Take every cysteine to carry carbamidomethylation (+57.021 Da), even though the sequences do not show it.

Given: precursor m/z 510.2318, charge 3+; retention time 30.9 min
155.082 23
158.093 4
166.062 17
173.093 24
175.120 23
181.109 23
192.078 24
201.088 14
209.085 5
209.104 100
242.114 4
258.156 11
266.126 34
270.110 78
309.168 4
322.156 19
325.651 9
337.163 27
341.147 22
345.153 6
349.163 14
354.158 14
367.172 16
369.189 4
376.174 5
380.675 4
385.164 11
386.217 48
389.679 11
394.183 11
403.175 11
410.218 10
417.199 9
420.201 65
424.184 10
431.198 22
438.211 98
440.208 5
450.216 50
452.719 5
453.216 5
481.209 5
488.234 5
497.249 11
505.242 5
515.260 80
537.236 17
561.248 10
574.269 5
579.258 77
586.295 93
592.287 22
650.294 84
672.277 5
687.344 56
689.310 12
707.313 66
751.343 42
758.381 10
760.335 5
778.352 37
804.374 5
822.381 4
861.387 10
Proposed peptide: AHGATPGDATAEQM(ox)R [almost certain, 99%]
Chemical formula: C60H97N21O24S
Mass error: -0.0 ppm
Backbone bonds with an ion: 12 of 14
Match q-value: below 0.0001
From protein: Sulfite reductase, putative (SPO2634, Q5LQ62)
Measured neutral mass: 1527.674 Da
Order not shown by the fragments: A1-H2, P6-G7
Labelled peaks: b2 = 209.104; b5 = 438.211; y5-CH4SO = 586.295; y5 = 650.294; y4-CH4SO = 515.260; internal PGD = 270.110; y4 = 579.258; b8 = 707.313; b5-H2O = 420.201; y6-CH4SO = 687.344; y3 = 450.216; y3-CH4SO = 386.217; y6 = 751.343; b9 = 778.352; b3 = 266.126; b4 = 337.163; internal AT = 173.093; a2 = 181.109; internal PG = 155.082; y1 = 175.120; internal PGDA = 341.147; b10-H2O^2 = 431.198; b7 = 592.287; y2 = 322.156; y10-H2O^2 = 537.236; y6-H2O^2 = 367.172; b8^2 = 354.158; internal AE = 201.088; y2-CH4SO = 258.156; b9^2 = 389.679; y4-H2O = 561.248; b10-H2O = 861.387; y7-CH4SO = 758.381; a5 = 410.218; y5^2 = 325.651; b8-H2O^2 = 345.153; y7-H2O = 804.374; b7-H2O = 574.269; b10^2 = 440.208; b9-H2O = 760.335; y6^2 = 376.174; y7 = 822.381; b9-H2O^2 = 380.675; a4 = 309.168; y1-NH3 = 158.093

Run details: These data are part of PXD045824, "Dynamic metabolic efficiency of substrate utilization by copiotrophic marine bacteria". Organisms in this study: Alteromonas macleodii and Ruegeria pomeroyi DSS-3. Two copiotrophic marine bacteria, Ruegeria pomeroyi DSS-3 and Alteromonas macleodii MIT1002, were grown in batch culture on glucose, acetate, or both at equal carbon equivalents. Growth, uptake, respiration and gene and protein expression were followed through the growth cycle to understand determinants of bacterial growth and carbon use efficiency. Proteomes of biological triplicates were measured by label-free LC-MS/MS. The sample: strain: DSS-3; material: cells; medium: acetate. Protein digestion was performed with trypsin. Instrument | Orbitrap Fusion.